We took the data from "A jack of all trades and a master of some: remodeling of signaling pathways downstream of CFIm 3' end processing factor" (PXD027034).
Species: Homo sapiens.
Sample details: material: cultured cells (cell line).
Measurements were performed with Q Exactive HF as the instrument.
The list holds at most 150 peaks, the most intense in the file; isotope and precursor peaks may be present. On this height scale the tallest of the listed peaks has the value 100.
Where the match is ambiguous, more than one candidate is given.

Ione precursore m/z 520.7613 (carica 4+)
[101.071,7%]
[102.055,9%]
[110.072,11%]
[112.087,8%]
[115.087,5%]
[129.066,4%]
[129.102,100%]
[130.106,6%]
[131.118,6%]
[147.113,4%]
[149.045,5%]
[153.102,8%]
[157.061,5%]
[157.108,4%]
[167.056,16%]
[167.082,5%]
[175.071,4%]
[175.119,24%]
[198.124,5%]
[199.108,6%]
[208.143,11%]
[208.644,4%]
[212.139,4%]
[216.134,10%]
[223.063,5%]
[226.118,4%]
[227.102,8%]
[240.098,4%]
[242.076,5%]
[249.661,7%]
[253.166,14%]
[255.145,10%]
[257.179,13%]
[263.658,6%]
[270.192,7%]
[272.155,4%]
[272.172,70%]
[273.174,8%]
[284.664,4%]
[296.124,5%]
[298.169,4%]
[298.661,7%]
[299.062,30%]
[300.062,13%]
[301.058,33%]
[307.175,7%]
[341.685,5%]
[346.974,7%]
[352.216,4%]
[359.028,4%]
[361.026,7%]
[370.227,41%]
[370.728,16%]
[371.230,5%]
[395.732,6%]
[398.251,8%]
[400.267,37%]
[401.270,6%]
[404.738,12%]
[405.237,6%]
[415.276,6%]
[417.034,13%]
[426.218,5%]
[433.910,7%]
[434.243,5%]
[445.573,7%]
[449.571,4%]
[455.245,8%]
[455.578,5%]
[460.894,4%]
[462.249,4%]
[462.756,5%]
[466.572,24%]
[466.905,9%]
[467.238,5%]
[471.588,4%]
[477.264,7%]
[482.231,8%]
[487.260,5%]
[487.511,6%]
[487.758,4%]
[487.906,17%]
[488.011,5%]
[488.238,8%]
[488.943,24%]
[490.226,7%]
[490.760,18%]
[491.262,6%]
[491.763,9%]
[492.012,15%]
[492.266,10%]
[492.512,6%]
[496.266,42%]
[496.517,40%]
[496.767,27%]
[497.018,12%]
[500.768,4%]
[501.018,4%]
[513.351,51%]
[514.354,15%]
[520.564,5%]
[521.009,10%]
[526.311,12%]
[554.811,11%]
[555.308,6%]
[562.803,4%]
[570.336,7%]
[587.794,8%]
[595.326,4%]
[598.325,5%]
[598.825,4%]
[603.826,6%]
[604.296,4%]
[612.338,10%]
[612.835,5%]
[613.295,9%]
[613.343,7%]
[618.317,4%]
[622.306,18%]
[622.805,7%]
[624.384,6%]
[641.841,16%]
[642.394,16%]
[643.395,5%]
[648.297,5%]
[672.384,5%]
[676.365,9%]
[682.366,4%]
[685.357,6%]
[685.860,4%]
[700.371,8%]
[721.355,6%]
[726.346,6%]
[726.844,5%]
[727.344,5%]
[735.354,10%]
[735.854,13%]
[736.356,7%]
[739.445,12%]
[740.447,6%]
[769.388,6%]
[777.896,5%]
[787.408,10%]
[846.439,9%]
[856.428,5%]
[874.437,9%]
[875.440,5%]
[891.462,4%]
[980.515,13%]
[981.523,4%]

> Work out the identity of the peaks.
101.071 is Imm-Q; 102.055 is Imm-E; 112.087 is Imm-R-NH3; 157.061 is SS-H2O internal; 157.108 is y1-H2O; 175.071 is SS internal; 175.119 is y1; 198.124 is SK-H2O internal; 199.108 is PE-CO internal; 216.134 is SK internal; 227.102 is PE internal; 253.166 is b2-NH3; 255.145 is y2-NH3; 257.179 is y4++; 263.658 is b4++; 270.192 is b2; 272.172 is y2; 273.174 is y2 13C; 298.169 is b5-H2O++; 298.661 is b5-NH3++; 307.175 is b5++; 341.685 is b6-H2O++; 370.227 is y6++; 370.728 is y6++ 13C; 371.230 is ELK internal; 398.251 is b3; 400.267 is y3; 401.270 is y3 13C; 404.738 is y7-H3PO4++; 405.237 is y7-H3PO4++ 13C; 462.249 is y8-H3PO4++; 490.760 is y9-H3PO4++; 491.262 is y9-H3PO4++ 13C; 496.266 is prec-H3PO4++++; 496.517 is prec-H3PO4++++ 13C; 496.767 is prec-H3PO4++++ 13C2; 497.018 is prec-H3PO4++++ 13C3; 513.351 is y4; 514.354 is y4 13C; 526.311 is b4; 554.811 is y10-H3PO4++; 555.308 is y10-H3PO4++ 13C; 587.794 is b11++; 595.326 is b5-H2O; 598.325 is y11-H3PO4++; 598.825 is y11-H3PO4++ 13C; 622.306 is b12-H3PO4++; 622.805 is b12-H3PO4++ 13C; 624.384 is y5-H2O; 641.841 is y12-H3PO4++; 642.394 is y5; 643.395 is y5 13C; 672.384 is a6; 682.366 is b6-H2O; 685.357 is y13-H3PO4++; 685.860 is y13-H3PO4++ 13C; 700.371 is b6; 735.354 is b14-H3PO4++; 735.854 is b14-H3PO4++ 13C; 736.356 is b14-H3PO4++ 13C2; 739.445 is y6; 740.447 is y6 13C; 769.388 is b7-H2O; 787.408 is b7; 846.439 is a8; 856.428 is b8-H2O; 874.437 is b8; 875.440 is b8 13C; 980.515 is y9-H3PO4; 981.523 is y9-H3PO4 13C

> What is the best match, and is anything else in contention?
LRQQSSSSKGDS(ph)PELKPR [high]

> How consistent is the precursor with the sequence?
The calculated m/z is 520.7600, so the error is +2.4 ppm.

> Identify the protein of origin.
Disabled homolog 2-interacting protein (DAB2IP, Q5VWQ8), residues 967 to 984.

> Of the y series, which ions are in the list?
y1, y2, y3, y4, y5 and y6.